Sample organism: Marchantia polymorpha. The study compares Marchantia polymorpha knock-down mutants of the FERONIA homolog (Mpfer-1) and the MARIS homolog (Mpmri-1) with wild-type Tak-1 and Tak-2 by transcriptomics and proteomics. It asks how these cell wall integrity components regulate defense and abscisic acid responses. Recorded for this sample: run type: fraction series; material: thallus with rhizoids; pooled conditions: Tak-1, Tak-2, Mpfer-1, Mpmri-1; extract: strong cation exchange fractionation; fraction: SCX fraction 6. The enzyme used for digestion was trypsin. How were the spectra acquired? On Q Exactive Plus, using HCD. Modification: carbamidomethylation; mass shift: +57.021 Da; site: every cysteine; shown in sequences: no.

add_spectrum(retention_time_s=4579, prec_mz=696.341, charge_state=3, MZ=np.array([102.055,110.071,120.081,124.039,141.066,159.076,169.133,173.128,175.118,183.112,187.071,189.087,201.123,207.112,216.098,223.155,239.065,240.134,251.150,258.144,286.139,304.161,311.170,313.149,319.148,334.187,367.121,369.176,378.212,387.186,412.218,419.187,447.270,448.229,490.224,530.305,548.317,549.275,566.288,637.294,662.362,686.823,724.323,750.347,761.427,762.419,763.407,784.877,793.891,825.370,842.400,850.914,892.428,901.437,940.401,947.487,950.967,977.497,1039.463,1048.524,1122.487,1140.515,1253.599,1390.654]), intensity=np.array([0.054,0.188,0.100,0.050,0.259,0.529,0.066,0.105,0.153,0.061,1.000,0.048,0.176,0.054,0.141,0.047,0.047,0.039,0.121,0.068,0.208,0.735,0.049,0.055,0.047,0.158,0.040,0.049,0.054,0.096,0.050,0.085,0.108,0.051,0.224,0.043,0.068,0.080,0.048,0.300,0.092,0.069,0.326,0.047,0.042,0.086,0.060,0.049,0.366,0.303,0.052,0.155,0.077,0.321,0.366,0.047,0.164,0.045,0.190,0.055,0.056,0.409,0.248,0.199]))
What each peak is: 102.055: immonium E; 110.071: immonium H; 120.081: immonium F; 159.076: a2; 173.128: internal VT-CO; 175.118: y1; 183.112: internal VT-H2O; 187.071: b2; 189.087: internal TS; 201.123: internal VT; 216.098: internal TN; 223.155: internal HL-CO; 251.150: internal HL; 258.144: a3; 286.139: b3; 304.161: y2; 311.170: internal NPV; 313.149: internal TNP; 319.148: y5++; 334.187: internal PVH; 369.176: b4-H2O; 387.186: b4; 412.218: internal VTNP; 419.187: y3; 447.270: internal PVHL; 448.229: internal NPVH; 490.224: y4; 548.317: internal PVHLT; 637.294: y5; 686.823: y12-H2O++; 724.323: y6; 784.877: y14-H2O++; 793.891: y14++; 825.370: y7; 842.400: y15-NH3++; 850.914: y15++; 892.428: b17++; 901.437: y16++; 940.401: y8; 947.487: b9; 950.967: y17++; 1039.463: y9; 1140.515: y10; 1253.599: y11; 1390.654: y12
Best match: GEVTNPVHLTVDTSFADER (0.99)
Calculated monoisotopic mass: 2085.9967 Da; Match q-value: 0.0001; Observed mass: 2086.001 Da; Residues the ladder does not order: G1-E2, P6-V7